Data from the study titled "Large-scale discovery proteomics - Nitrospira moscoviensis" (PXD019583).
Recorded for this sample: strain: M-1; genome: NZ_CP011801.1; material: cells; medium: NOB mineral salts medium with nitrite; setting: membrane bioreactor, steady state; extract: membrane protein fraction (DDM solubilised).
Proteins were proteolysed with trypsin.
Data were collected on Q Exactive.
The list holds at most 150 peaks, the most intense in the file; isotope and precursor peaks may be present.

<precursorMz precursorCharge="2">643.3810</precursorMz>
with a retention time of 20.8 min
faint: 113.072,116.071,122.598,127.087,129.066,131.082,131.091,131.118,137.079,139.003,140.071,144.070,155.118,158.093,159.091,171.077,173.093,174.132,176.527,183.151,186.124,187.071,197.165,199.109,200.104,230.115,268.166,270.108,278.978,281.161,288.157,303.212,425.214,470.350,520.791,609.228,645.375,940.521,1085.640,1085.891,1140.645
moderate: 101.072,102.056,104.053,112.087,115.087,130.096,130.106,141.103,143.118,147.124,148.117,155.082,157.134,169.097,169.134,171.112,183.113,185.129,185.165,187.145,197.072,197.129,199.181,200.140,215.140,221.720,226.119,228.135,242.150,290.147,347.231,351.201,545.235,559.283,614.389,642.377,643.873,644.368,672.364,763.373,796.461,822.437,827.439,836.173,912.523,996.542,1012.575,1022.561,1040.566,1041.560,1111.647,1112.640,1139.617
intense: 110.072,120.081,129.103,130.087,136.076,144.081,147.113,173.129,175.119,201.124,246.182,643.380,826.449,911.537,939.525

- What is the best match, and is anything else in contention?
  1. SLSDRLPGITVK, near certain

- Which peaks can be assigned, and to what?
  R-NH3 immonium 112.087
y1-H2O 129.103
y1-NH3 130.087
y1-H2O isotope 130.106
y1 147.113
y1 isotope 148.117
a2 173.129
a2 isotope 174.132
b2-H2O 183.113
b2 201.124
y2 246.182
internal-LPG 268.166
b3 288.157
y3 347.231
b10 2+ 520.791
b5 559.283
y6 614.389
precursor 2+ 643.380
b6 672.364
b8 826.449
a9 911.537
b9 939.525
b9 isotope 940.521
a10 1012.575
b10-H2O 1022.561
b10 1040.566
b10 isotope 1041.560
y10 1085.640

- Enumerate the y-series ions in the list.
  y1, y2, y3, y6 and y10.

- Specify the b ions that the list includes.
  b2, b3, b5, b6, b8, b9 and b10.

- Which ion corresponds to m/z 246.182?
  The peak at m/z 246.182 comes from y2, that is, the last 2 residues (VK), charge 1+.